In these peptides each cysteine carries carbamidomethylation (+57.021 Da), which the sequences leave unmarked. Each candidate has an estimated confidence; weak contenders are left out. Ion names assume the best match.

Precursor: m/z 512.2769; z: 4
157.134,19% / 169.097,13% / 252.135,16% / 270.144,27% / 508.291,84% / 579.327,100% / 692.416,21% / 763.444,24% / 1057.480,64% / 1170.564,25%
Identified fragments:
m/z 508.291: y(4)
m/z 579.327: y(5) +A
m/z 692.416: y(6) +I
m/z 763.444: y(7) +A
m/z 1057.480: b(9)
m/z 1170.564: b(10) +L
Top candidate: IFCHALDAELLAIAGLYR - very likely, 90%
Precursor error: +0.8 ppm | Bonds covered: 6 of 17 | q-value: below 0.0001 | Taxon: Paracoccus denitrificans | Observed mass: 2045.078 Da

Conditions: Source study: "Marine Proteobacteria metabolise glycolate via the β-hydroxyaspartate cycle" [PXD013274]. Taxon: Paracoccus denitrificans PD1222. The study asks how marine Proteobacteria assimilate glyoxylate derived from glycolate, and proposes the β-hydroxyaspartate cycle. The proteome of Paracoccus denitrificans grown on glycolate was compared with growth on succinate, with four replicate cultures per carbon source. Conditions of this sample: strain: PD1222; material: cells; time: mid-exponential phase; extract: SDS lysate, tryptic peptides (SP3). Enzyme: trypsin. Acquisition was done on Q Exactive.